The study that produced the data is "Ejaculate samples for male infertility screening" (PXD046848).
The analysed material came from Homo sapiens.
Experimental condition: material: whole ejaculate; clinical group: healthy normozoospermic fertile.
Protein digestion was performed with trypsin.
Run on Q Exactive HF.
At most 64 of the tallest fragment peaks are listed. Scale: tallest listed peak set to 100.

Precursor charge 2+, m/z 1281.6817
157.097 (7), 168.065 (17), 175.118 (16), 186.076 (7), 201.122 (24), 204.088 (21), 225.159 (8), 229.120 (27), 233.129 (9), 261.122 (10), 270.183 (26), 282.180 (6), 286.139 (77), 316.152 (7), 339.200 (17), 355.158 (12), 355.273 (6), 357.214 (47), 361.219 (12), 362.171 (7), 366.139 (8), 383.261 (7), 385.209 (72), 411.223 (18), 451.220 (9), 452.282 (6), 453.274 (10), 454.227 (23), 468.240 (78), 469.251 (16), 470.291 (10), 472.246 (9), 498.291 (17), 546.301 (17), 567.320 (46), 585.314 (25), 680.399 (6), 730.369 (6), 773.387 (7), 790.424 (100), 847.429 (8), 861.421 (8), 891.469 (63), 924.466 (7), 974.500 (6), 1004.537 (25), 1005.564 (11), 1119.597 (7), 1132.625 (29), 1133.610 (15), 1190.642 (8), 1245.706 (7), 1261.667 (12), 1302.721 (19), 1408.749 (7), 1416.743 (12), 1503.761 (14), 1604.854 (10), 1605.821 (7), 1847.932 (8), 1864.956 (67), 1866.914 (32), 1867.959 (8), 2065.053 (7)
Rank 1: DIGVISLPYTSNGLQITPFGQSVR
Reliability: firm
Elemental formula: C115H184N30O36
Calculated monoisotopic mass: 2561.3490 Da
Mass error: -0.0 ppm
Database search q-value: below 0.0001
Source protein: Mucin-6 (MUC6, Q6W4X9)
Protein positions: 117-140
Observed mass: 2561.349 Da
Order not fixed by the main ion series: D1-I2, P8-Y9, T10-S11, P18-F19, G20-Q21, S22-V23
Explained peaks: 790.424 (y7); 286.139 (b3); 385.209 (b4); 1864.956 (y17); 891.469 (y8); 357.214 (a4); 567.320 (b6-H2O); 1132.625 (y10); 229.120 (b2); 270.183 (internal-IGV); 1004.537 (y9); 585.314 (b6); 201.122 (a2); 1302.721 (y12); 498.291 (b5); 546.301 (y5); 175.118 (y1); 361.219 (y3); 1416.743 (y13); 261.122 (internal-PY); 1604.854 (y15); 233.129 (internal-PY-CO); 472.246 (y4-NH3); 1847.932 (y17-NH3); 362.171 (internal-PYT); 924.466 (y17-NH3(2+)); 2065.053 (y19); 157.097 (internal-GV); 773.387 (y7-NH3); 1245.706 (y11); 680.399 (b7-H2O)